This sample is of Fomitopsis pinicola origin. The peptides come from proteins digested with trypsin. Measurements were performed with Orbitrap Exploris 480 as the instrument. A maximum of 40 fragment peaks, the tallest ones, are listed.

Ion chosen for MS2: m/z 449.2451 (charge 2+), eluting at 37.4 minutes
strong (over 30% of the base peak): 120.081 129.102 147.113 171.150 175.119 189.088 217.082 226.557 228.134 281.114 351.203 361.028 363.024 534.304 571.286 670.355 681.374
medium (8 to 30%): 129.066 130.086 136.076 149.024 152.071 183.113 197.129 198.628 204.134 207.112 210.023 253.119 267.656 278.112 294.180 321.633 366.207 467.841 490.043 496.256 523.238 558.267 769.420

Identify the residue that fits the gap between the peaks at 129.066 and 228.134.
The gap is 99.068, which matches valine (V), residue mass 99.068.

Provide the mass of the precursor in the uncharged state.
896.476 Da; that is (m/z − 1.00728) times 2.

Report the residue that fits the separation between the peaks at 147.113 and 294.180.
Delta = 147.067; match: phenylalanine (F) (residue mass 147.068).

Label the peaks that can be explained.
- y1 +K, 147.113
- y2 +F, 294.180
- y3 +G, 351.203
- y5 +GY, 571.286
- y6 +V, 670.355
- y7 +V, 769.420
- b2 +GA, 129.066
- b3 +V, 228.134
- y1-H2O, 129.102
- y1-NH3, 130.086
- y4-H2O, 496.256
- b5-H2O, 366.207
- GYG internal, 278.112
- F immonium, 120.081
- Y immonium, 136.076

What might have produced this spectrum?
GAVVGYGFK (99%)

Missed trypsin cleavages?
None present.

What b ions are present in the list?
b2 and b3.

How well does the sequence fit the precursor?
The calculated m/z equals 449.2451; accordingly, the error equals 0.0 ppm.

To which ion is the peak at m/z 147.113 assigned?
m/z 147.113 is assigned as y1, that is, the last residue (K), charge 1+.